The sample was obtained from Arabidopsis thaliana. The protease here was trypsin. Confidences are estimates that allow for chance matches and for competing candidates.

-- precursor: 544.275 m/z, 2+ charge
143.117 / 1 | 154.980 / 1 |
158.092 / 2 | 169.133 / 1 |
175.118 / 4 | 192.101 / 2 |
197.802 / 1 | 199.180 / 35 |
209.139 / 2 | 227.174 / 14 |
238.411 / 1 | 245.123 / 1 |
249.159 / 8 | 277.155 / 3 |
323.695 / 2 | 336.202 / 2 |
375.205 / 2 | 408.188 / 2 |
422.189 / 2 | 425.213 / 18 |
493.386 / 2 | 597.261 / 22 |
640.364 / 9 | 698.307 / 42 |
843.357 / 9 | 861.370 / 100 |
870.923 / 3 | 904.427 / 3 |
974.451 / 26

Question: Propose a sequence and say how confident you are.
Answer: ILYTGDYSR, high, 99%

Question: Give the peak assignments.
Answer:
| m/z | ion |
|---|---|
| 158.092 | y1-NH3 |
| 175.118 | y1 |
| 199.180 | a2 |
| 227.174 | b2 |
| 245.123 | y2-NH3 |
| 249.159 | internal LY-CO |
| 277.155 | internal LY |
| 408.188 | y3-NH3 |
| 425.213 | y3 |
| 597.261 | y5 |
| 698.307 | y6 |
| 843.357 | y7-H2O |
| 861.370 | y7 |
| 974.451 | y8 |

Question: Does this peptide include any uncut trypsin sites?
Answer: It has none.

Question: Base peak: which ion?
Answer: The ion y7 accounts for m/z 861.370: the last 7 residues (YTGDYSR), charge 1+.

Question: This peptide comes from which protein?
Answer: Cleavage and polyadenylation specificity factor subunit 3-I (CPSF73-I, Q9C952), residues 184 to 192; it is shared, with other genes numbering 1.

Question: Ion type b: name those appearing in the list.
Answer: b2.